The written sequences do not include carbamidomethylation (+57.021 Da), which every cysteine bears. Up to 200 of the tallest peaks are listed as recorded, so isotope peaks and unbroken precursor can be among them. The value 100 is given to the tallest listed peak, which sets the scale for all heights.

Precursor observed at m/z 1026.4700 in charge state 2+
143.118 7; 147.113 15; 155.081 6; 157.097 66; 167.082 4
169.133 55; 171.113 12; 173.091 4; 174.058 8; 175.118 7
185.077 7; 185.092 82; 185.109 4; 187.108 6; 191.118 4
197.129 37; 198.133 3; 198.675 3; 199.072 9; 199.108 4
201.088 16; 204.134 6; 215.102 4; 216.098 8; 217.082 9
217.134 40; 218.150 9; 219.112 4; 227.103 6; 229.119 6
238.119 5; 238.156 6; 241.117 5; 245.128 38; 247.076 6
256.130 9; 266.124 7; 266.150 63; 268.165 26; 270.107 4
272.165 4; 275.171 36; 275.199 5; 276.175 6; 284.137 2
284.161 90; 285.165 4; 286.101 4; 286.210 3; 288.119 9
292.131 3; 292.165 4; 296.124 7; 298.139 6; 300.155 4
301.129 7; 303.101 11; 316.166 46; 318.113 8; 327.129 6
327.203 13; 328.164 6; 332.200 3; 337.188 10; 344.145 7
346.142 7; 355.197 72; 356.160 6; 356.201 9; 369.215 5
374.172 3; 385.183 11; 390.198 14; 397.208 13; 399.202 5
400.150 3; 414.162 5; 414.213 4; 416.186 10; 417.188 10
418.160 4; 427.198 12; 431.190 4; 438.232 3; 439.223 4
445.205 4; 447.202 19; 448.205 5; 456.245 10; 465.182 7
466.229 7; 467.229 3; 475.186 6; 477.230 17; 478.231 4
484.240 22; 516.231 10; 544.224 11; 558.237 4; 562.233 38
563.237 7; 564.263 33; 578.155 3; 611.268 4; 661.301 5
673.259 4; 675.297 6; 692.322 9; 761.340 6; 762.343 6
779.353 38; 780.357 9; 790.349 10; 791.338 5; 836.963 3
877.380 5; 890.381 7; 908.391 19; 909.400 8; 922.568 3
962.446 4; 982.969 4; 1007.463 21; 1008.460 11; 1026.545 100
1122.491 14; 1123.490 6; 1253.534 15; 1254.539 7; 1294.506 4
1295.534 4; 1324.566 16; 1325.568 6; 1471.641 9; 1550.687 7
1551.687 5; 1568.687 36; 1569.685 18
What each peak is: y1+ = 147.113, y2+ = 218.150, y3+ = 275.171, y4+ = 390.198, y5+ = 477.230, y6+ = 564.263, y7+ = 692.322, y8+ = 779.353, y9+ = 908.391, y10+ = 1007.463, y11+ = 1122.491, y12+ = 1253.534, y13+ = 1324.566, y14+ = 1471.641, y15+ = 1568.687, b2+ = 185.092, b3+ = 284.161, b4+ = 355.197, b5+ = 484.240, y7-NH3+ = 675.297, y8-H2O+ = 761.340, y9-H2O+ = 890.381, y15-H2O+ = 1550.687, b2-H2O+ = 167.082, b3-H2O+ = 266.150, b4-H2O+ = 337.188, b5-H2O+ = 466.229, a2+ = 157.097, a4+ = 327.203, a5+ = 456.245, VA-CO internal = 143.118, PV-CO internal = 169.133, VA internal = 171.113, AE-CO internal = 173.091, DV-CO internal = 187.108, FA-CO internal = 191.118, PV internal = 197.129, ES-H2O internal = 199.072, EP-CO internal = 199.108, AE internal = 201.088, DV internal = 215.102, SQ internal = 216.098, ES internal = 217.082, PF-CO internal = 217.134, FA internal = 219.112, EP internal = 227.103, VE internal = 229.119, PF internal = 245.128, MD internal = 247.076, PVA internal = 268.165, AEP internal = 298.139, VAE internal = 300.155, PFA internal = 316.166, AMD internal = 318.113, DVE internal = 344.145, MDV internal = 346.142, EPF-H2O internal = 356.160, EPF internal = 374.172, PVAE internal = 397.208, QSSD internal = 418.160, AEPF internal = 445.205, FAMD internal = 465.182, MDVE internal = 475.186, PFAMD internal = 562.233, PFAMDV internal = 661.301, PV internal isotope = 198.133, y3+ isotope = 276.175, b3+ isotope = 285.165, b4+ isotope = 356.201, b5-H2O+ isotope = 467.229, y5+ isotope = 478.231, PFAMD internal isotope = 563.237, y8-H2O+ isotope = 762.343, y8+ isotope = 780.357, y9+ isotope = 909.400, y10+ isotope = 1008.460, y11+ isotope = 1123.490, y12+ isotope = 1254.539, y13+ isotope = 1325.568, y15-H2O+ isotope = 1551.687, y15+ isotope = 1569.685
Candidate sequences:
1. SPVAEPFAMDVESQSSDGAK | almost certain
Modified residues: none
Molecular formula: C86H134N22O34S
Calculated monoisotopic mass: 2050.9154 Da
Protein match: GPR1/FUN34/yaaH family protein (CHLRE_17g700750v5, A8IQG4)
Residues the ladder does not order: S1-P2

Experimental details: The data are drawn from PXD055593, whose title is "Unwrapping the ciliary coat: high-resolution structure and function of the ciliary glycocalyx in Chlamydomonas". The sample comes from Chlamydomonas reinhardtii. The sample: strain: M32; genotype: wild type; material: isolated cilia. Digestion of the proteins employed trypsin. Which instrument and fragmentation? Q Exactive HF and HCD.